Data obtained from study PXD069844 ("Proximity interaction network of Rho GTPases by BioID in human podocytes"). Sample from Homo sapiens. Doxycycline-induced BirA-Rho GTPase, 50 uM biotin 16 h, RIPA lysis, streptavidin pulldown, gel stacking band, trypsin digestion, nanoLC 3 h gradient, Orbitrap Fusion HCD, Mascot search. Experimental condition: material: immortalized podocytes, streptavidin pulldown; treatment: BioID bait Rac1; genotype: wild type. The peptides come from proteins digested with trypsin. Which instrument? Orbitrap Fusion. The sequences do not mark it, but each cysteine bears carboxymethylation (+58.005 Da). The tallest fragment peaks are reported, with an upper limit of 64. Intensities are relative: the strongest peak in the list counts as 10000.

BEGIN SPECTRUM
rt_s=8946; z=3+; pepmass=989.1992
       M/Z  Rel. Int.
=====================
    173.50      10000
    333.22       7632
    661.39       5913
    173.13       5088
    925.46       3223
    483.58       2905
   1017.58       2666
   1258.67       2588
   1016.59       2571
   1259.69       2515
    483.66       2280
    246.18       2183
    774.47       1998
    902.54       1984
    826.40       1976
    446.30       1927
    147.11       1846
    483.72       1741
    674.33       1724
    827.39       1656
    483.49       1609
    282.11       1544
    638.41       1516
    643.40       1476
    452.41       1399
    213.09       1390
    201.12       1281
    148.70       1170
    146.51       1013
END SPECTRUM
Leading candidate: SIPDSVGELQVIELNLNQNQISQISVK
Confidence: probable, 90%
Chemical formula: C128H217N35O45
Monoisotopic mass: 2964.5768 Da
Precursor error: -0.3 ppm
Explained intensity: 47%
Protein match: Leucine-rich repeat-containing protein 57 (LRRC57, Q8N9N7)
Position in protein: 145-171
Taxon: Homo sapiens
Precursor neutral mass: 2964.576 Da
Peak assignments:
147.11,y1
173.13,a2
201.12,b2
213.09,internal PD
246.18,y2
333.22,y3
446.30,y4
661.39,y6
774.47,y7
902.54,y8
1016.59,y9
1258.67,y11